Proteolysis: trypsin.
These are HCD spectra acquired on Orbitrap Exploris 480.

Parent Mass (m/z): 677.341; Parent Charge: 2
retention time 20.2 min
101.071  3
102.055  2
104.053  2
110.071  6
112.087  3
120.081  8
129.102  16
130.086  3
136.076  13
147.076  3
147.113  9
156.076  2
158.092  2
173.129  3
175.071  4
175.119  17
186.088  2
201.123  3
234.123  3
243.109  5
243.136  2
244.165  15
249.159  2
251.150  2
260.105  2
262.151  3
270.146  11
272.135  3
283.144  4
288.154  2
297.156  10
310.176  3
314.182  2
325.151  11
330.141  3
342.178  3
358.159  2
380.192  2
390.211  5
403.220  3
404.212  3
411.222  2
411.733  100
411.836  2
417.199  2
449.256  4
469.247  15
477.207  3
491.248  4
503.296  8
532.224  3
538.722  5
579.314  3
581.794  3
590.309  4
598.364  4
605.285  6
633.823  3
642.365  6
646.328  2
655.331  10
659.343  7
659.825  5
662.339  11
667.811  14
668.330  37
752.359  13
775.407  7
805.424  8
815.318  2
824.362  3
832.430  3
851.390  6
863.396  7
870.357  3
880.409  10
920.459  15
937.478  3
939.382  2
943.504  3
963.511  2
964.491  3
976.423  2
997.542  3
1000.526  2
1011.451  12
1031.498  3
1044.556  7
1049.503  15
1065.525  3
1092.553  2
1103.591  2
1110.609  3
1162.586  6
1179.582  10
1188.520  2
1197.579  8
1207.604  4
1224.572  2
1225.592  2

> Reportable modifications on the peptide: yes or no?
No reportable modification.

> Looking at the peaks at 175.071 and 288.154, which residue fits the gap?
The gap is 113.083, which matches leucine or isoleucine (L/I), residue mass 113.084.

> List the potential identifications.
{"SSLEDYRITNR": "99%"}

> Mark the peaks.
175.119 → y1
390.211 → y3
503.296 → y4
411.733 → y6++
937.478 → y7
469.247 → y7++
590.309 → y9++
633.823 → y10++
175.071 → b2
288.154 → b3
417.199 → b4
532.224 → b5
851.390 → b7
1065.525 → b9
158.092 → y1-NH3
272.135 → y2-NH3
642.365 → y5-NH3
805.424 → y6-NH3
403.220 → y6-NH3++
920.459 → y7-NH3
1049.503 → y8-NH3
1162.586 → y9-NH3
581.794 → y9-NH3++
270.146 → b3-H2O
147.076 → a2
668.330 → parent-H2O++
173.129 → int(SL-CO)
201.123 → int(SL)
243.136 → int(LE)
358.159 → int(LED)
102.055 → Imm-E
112.087 → Imm-R-NH3
136.076 → Imm-Y

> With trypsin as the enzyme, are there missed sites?
It contains 1, located after R7.

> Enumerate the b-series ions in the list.
b2, b3, b4, b5, b7 and b9.

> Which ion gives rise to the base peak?
mz=411.733; ion=y6++; description=the last 6 residues (YRITNR), charge 2+

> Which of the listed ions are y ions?
y1, y3, y4, y6, y7, y9 and y10.